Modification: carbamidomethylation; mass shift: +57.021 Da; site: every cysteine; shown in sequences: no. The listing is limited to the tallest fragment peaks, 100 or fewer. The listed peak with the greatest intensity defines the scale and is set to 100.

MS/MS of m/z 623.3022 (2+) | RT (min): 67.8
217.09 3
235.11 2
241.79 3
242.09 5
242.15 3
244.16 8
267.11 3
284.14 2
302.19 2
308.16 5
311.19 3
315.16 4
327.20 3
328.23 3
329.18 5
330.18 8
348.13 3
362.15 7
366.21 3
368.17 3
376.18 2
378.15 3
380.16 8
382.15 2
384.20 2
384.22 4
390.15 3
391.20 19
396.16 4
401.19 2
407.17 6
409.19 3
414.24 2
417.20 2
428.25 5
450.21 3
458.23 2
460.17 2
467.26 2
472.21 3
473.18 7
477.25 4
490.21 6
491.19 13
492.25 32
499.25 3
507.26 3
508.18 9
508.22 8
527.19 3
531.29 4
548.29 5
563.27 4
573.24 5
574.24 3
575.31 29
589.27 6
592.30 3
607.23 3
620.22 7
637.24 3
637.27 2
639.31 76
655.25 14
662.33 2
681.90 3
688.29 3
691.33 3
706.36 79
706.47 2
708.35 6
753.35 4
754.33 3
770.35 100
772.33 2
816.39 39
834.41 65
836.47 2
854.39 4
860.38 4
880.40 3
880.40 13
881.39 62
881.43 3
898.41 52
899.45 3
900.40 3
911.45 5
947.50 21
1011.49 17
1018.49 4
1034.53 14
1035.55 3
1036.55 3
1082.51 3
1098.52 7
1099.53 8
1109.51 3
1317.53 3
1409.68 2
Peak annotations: 244.16: y2; 391.20: y3; 492.25: y4; 639.31: y5; 770.35: y6; 898.41: y7; 1011.49: y8; 1098.52: y9; 235.11: b2; 327.20: y3-CH4SO; 575.31: y5-CH4SO; 706.36: y6-CH4SO; 834.41: y7-CH4SO; 880.40: y7-H2O; 881.39: y7-NH3; 947.50: y8-CH4SO; 1034.53: y9-CH4SO; 217.09: b2-H2O; 330.18: b3-H2O; 458.23: b4-H2O; 589.27: b5-H2O; 242.15: internal IQ; 329.18: internal SIQ; 396.16: internal FTM[Oxidation]; 407.17: internal QMF; 508.22: internal QMFT; 527.19: internal MFTM[Oxidation]; 1099.53: y9 isotope
Top candidate: FSIQMFTM[Oxidation]PK (almost certain)
Molecular formula: C57H88N12O15S2; Monoisotopic mass: 1244.5934 Da; Mass error: -2.8 ppm; Source protein: Uncharacterized LOC116054692 (LOC116054692, A0A8C9Y2M6); Neutral mass: 1244.590 Da; Order not fixed by the main ion series: P9-K10

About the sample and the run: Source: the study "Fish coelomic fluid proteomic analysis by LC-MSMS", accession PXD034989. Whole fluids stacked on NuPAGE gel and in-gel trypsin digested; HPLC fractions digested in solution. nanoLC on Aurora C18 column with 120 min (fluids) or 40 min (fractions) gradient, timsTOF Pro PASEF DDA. Peptides were generated by digestion with trypsin. Run on timsTOF Pro.